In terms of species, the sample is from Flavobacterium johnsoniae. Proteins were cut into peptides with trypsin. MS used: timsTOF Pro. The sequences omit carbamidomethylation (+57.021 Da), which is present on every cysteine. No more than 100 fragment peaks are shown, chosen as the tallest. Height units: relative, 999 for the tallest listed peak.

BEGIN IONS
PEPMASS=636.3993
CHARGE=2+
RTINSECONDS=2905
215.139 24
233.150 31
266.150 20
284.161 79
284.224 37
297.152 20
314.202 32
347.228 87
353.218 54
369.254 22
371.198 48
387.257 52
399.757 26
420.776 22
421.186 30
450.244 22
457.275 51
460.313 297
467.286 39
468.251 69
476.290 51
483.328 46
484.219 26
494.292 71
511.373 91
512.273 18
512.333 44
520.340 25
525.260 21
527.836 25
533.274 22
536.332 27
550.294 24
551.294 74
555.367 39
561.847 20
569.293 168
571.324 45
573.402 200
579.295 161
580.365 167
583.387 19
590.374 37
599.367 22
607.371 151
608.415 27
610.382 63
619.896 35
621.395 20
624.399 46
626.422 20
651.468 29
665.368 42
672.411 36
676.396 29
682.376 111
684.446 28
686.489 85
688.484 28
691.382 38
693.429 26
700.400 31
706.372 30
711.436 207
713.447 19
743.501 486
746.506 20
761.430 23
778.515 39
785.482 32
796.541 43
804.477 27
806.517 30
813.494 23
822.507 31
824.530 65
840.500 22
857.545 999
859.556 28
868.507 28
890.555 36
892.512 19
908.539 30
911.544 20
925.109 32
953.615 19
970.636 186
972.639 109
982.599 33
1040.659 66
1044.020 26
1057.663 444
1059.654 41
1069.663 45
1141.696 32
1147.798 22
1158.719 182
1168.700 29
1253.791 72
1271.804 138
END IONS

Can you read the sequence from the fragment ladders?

The precursor at m/z 636.3993, charge 2+, has a neutral mass of 1270.784 Da.

The y series is read from the C-terminus and starts from water plus a proton (19.018):
y 347.228: +328.210 = residues left unassigned
y 460.313: +113.085 = L/I
y 573.402: +113.089 = L/I
y 686.489: +113.087 = L/I
y 743.501: +57.012 = G
y 857.545: +114.044 = N
y 970.636: +113.091 = L/I
y 1057.663: +87.027 = S
y 1158.719: +101.056 = T
Interval from the last y ion to the full peptide (MH+): 113.07 = L/I

These singly charged ions give only part of the sequence: LTSLNGLLL[328.210 Da]. L = Leu or Ile.

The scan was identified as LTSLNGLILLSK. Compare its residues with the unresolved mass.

328.210 Da is LSK, whose residues add up to 328.211.
The whole peptide comes to 1270.786 Da, against 1270.784 measured.

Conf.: high, 99%
Annotation:
- y3, 347.228
- y4, 460.313
- y5, 573.402
- y6, 686.489
- y7, 743.501
- y8, 857.545
- y9, 970.636
- y10, 1057.663
- y11, 1158.719
- b2, 215.139
- y9-NH3, 953.615
- y11-NH3, 1141.696
- b3-H2O, 284.161
- b5-NH3, 512.273
- b6-NH3, 569.293
- b7-NH3, 682.376
- b9-NH3, 908.539